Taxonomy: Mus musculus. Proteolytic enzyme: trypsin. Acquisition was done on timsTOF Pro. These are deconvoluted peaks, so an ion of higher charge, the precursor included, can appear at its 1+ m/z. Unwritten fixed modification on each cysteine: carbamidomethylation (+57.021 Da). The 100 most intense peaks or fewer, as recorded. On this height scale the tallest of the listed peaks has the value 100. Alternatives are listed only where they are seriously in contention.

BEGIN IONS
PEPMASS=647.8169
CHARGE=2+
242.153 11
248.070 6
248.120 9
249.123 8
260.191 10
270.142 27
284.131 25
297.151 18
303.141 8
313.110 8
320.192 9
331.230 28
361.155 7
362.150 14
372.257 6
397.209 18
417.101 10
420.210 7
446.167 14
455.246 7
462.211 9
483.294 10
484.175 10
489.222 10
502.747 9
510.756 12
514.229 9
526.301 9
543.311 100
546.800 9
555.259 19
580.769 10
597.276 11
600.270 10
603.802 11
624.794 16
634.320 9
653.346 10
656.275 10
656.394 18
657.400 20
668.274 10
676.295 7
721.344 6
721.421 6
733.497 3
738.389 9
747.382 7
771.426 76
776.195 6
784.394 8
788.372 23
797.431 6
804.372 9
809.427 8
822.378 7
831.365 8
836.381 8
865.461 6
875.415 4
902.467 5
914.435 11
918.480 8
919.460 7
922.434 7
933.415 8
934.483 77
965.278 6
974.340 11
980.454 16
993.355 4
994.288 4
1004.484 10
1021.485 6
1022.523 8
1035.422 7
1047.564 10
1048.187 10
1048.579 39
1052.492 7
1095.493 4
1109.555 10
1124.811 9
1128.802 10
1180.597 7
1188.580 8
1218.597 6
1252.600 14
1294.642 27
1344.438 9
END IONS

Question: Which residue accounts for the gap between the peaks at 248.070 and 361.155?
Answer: They sit 113.085 apart, and that matches leucine or isoleucine (L/I) (residue mass 113.084).

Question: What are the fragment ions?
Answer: 260.191 [y2]; 331.230 [y3]; 543.311 [y5]; 656.394 [y6]; 771.426 [y7]; 934.483 [y8]; 1047.564 [y9]; 248.070 [b2]; 361.155 [b3]; 1035.422 [b9]; 320.192 [y6-NH3 2+]; 831.365 [b7-H2O]; 397.209 [int. IPDA]

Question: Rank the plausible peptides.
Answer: SCLYDIPDALK, probability 0.99

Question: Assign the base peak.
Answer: The peak at m/z 543.311 is the ion y5, which here means the last 5 residues (PDALK), charge 1+.

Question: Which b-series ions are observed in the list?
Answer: b2, b3 and b9.